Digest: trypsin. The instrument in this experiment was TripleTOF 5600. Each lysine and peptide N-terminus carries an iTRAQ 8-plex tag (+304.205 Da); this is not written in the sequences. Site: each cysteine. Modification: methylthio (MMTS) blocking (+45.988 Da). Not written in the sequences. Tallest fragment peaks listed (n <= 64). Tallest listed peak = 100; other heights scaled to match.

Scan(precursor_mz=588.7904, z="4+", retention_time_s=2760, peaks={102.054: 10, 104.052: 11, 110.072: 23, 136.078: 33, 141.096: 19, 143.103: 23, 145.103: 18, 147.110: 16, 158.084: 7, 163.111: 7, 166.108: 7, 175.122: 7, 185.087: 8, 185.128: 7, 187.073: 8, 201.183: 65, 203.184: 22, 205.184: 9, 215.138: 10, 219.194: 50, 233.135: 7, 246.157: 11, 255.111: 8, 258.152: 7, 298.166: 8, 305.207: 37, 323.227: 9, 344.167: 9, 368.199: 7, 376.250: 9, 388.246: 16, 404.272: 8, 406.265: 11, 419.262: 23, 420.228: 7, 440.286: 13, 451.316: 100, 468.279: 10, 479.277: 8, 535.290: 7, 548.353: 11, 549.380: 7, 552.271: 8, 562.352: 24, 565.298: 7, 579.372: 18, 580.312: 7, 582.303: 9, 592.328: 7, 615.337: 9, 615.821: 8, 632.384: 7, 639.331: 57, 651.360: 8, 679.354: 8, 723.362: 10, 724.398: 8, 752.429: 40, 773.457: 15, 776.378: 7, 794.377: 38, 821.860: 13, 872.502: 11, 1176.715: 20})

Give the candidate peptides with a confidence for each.
  TEGSDLCDRVSEMQK	secure, 99%

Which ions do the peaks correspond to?
mz,ion
102.054,E immonium
104.052,M immonium
406.265,b1
420.228,y4++
451.316,y1
535.290,b2
562.352,y2-NH3
579.372,y2
592.328,b3
651.360,a4
679.354,b4
776.378,b5-H2O
794.377,b5
821.860,b12++

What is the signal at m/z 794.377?
The peak at m/z 794.377 is the ion b5, which here means the first 5 residues (TEGSD), charge 1+.